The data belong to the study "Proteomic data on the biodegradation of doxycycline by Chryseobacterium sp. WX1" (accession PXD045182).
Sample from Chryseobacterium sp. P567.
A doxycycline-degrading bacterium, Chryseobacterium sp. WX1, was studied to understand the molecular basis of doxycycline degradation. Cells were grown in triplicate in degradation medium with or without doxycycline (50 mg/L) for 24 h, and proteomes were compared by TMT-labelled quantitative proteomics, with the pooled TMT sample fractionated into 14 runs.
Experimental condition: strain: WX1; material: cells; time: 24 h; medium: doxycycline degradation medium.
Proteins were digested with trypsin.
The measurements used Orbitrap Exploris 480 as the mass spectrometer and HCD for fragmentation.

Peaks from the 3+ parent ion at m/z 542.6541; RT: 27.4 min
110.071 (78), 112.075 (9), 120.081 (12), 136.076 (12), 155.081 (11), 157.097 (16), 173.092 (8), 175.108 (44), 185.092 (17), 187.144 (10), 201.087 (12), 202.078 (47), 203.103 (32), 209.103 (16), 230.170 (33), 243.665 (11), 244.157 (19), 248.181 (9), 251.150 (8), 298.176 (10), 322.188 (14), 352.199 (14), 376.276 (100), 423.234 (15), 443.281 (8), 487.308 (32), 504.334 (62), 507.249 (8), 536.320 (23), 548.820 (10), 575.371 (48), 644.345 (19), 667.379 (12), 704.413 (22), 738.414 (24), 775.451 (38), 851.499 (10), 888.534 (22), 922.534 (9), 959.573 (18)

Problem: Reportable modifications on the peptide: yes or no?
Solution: Yes, report a TMT 6/10/11-plex tag on K13.

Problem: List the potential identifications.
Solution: TTLTLHAIAEAQK[+229.1629]
Certainty: firm

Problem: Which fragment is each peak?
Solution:
| m/z | ion |
|---|---|
| 110.071 | Imm-H |
| 173.092 | int(AE-28) |
| 175.108 | a(2) |
| 185.092 | b(2)-18 |
| 201.087 | int(AE) |
| 203.103 | b(2) |
| 209.103 | int(HA) |
| 230.170 | intact tag |
| 244.157 | y(2)-17^2+ |
| 251.150 | int(LH) |
| 298.176 | b(3)-18 |
| 322.188 | int(LHA) |
| 352.199 | int(TLH) |
| 376.276 | y(1) |
| 423.234 | int(TLHA) |
| 487.308 | y(2)-17 |
| 504.334 | y(2) |
| 548.820 | y(8)^2+ |
| 575.371 | y(3) |
| 667.379 | b(6) |
| 704.413 | y(4) |
| 738.414 | b(7) |
| 775.451 | y(5) |
| 851.499 | b(8) |
| 888.534 | y(6) |
| 922.534 | b(9) |
| 959.573 | y(7) |

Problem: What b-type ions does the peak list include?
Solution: b2, b6, b7, b8 and b9.

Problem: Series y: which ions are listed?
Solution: y1, y2, y3, y4, y5, y6, y7 and y8.